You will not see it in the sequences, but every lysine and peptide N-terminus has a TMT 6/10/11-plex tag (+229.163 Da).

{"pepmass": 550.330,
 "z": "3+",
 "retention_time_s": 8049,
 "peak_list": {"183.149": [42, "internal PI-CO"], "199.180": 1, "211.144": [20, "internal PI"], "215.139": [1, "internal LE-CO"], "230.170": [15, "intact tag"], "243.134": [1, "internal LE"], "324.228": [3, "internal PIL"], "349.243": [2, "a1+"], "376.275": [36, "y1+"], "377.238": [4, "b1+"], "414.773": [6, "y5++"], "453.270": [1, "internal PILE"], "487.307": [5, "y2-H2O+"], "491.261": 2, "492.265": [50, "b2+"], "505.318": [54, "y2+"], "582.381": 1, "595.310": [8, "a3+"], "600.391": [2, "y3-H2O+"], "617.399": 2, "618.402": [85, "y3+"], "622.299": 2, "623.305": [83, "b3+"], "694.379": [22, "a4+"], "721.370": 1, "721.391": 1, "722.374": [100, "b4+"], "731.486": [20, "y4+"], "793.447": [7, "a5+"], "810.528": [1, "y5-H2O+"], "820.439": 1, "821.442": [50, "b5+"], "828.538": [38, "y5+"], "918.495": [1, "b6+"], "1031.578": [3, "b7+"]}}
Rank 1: FDMVVPILEK
Posterior probability: 0.99
Alternatives: none found
Bond coverage: 9 of 9 | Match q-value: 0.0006 | Protein's organism: Drosophila melanogaster | Neutral mass: 1647.968 Da | Order not shown by the fragments: none

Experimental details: Material from Drosophila melanogaster was analysed. For digestion, trypsin was used. Setup: Orbitrap Fusion, HCD.